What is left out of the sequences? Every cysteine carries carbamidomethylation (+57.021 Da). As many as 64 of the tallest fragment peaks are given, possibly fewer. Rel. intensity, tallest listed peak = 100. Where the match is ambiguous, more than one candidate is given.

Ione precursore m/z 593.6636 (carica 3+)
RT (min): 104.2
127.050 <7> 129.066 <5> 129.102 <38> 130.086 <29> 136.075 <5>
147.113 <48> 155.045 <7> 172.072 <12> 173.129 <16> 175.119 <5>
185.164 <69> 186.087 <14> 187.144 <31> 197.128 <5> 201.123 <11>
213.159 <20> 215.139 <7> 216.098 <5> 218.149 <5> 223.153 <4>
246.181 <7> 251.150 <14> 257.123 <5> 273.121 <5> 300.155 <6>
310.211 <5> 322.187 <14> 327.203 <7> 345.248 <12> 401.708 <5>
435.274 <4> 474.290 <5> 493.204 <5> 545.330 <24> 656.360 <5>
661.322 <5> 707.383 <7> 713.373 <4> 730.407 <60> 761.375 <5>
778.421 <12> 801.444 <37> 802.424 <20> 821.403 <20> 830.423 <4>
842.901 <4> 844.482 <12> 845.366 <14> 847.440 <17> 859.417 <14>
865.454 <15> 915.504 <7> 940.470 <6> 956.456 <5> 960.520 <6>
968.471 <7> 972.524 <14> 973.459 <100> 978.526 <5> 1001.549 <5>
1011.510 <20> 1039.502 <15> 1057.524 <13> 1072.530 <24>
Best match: GNTALHIASLAGQAEVVK (near certain, 99%)
Formula: C77H131N23O25; Intensity explained: 43%; Bond coverage: 12 of 17; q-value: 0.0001; Measured neutral mass: 1777.969 Da; Order taken from the database: G1-N2, A4-I7, G12-Q13
Labelled peaks:
127.050 <7>(?) 129.066 <5>(?) 129.102 <38>(y1-18) 130.086 <29>(y1-17) 136.075 <5>(?)
147.113 <48>(y1) 155.045 <7>(b2-17) 172.072 <12>(b2) 173.129 <16>(y3(2+)) 175.119 <5>(?)
185.164 <69>(?) 186.087 <14>(?) 187.144 <31>(?) 197.128 <5>(?) 201.123 <11>(?)
213.159 <20>(?) 215.139 <7>(?) 216.098 <5>(?) 218.149 <5>(?) 223.153 <4>(?)
246.181 <7>(y2) 251.150 <14>(?) 257.123 <5>(AGQ internal) 273.121 <5>(b3) 300.155 <6>(AEV internal)
310.211 <5>(?) 322.187 <14>(ALH internal) 327.203 <7>(?) 345.248 <12>(y3) 401.708 <5>(?)
435.274 <4>(ALHI internal) 474.290 <5>(y4) 493.204 <5>(?) 545.330 <24>(y5) 656.360 <5>(y6-17)
661.322 <5>(?) 707.383 <7>(b7) 713.373 <4>(y7-17) 730.407 <60>(y7) 761.375 <5>(?)
778.421 <12>(b8) 801.444 <37>(y8) 802.424 <20>(?) 821.403 <20>(?) 830.423 <4>(?)
842.901 <4>(?) 844.482 <12>(?) 845.366 <14>(?) 847.440 <17>(b9-18) 859.417 <14>(?)
865.454 <15>(b9) 915.504 <7>(?) 940.470 <6>(?) 956.456 <5>(?) 960.520 <6>(b10-18)
968.471 <7>(?) 972.524 <14>(?) 973.459 <100>(?) 978.526 <5>(b10) 1001.549 <5>(y10)
1011.510 <20>(?) 1039.502 <15>(?) 1057.524 <13>(?) 1072.530 <24>(?)

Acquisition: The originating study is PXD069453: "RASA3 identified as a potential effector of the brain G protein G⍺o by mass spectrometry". The sample was taken from Mus musculus. The sample: material: whole brain lysate immunoprecipitate; treatment: anti-Gαo IP, GDP; dose: 100 µM nucleotide; extract: gel plug in-gel tryptic digest. Cleaved with trypsin. Mass spectrometer used: Q Exactive Plus.